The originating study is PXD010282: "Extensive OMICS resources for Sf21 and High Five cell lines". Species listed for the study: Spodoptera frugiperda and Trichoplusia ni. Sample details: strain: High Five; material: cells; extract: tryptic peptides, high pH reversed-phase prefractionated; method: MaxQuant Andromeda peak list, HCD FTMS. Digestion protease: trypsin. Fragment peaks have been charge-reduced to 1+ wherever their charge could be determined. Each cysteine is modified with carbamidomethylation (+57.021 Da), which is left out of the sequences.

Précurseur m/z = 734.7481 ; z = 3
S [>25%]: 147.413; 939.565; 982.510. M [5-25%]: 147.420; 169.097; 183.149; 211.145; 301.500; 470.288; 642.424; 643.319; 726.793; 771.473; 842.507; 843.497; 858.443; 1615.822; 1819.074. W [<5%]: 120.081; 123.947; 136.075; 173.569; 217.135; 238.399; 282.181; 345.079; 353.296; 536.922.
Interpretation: YGLAHTPLEPLAPAELLLQR - 90%
Elemental formula: C102H164N26O28 | Error: +0.7 ppm | Intensity explained: 64% | Bond coverage: 6 of 19 | Source protein: Uncharacterized protein LOC113493393 (LOC113493393, A0A7E5VFT7) | Residues: 311-330 | Neutral mass: 2201.222 Da | Residues the ladder does not order: Y1-T6, P7-E9, P10-A12, L16-R20
Assignments:
| m/z | ion |
|---|---|
| 939.57 | y8 |
| 982.51 | b9 |
| 771.47 | y6 |
| 643.32 | b6 |
| 842.51 | y7 |
| 211.15 | PL internal |
| 470.29 | y8^2 |
| 183.15 | PL-CO internal |
| 169.10 | AP internal |
| 642.42 | y5 |
| 282.18 | PLA internal |
| 136.08 | imm(Y) |